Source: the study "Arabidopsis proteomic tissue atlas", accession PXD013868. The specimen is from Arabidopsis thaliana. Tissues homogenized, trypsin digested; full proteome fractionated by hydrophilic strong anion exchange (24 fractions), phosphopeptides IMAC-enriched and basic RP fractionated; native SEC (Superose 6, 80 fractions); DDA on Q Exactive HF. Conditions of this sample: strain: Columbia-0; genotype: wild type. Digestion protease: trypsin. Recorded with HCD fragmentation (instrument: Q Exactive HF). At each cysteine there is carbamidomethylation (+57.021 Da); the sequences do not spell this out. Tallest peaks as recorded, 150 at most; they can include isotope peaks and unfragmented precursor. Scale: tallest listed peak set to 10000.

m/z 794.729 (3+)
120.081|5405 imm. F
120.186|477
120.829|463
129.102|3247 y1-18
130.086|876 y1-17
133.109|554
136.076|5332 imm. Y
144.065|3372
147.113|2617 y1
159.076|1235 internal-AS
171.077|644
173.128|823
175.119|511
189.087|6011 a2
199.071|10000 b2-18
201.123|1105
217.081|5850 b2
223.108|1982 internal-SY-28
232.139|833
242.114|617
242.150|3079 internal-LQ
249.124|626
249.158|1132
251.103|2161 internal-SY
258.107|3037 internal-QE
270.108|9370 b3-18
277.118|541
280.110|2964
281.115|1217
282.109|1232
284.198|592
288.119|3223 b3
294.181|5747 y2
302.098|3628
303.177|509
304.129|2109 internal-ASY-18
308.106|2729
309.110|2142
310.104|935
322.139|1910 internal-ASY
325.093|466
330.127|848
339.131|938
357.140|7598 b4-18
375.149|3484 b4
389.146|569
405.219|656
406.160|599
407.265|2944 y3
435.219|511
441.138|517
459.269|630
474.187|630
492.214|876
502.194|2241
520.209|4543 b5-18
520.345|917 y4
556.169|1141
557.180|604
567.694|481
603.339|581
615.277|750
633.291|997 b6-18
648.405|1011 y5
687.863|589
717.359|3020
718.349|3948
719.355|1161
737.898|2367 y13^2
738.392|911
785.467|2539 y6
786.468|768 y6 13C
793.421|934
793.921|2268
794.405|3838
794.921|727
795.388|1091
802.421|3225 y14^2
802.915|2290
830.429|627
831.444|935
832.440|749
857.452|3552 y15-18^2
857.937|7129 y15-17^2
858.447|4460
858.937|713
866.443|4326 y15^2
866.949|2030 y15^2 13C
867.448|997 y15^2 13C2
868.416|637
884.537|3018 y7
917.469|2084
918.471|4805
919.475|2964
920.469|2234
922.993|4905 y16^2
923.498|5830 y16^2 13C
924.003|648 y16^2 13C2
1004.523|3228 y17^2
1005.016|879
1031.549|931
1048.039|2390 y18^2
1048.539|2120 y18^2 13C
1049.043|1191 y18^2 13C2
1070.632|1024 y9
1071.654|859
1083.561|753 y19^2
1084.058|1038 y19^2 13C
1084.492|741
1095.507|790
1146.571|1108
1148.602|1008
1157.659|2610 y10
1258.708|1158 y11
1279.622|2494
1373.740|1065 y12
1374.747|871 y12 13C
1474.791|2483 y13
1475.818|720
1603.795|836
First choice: DTASYLQETDTSSVVHQIIFK 99%
Modified residues: none
Backbone bonds with an ion: 18 of 20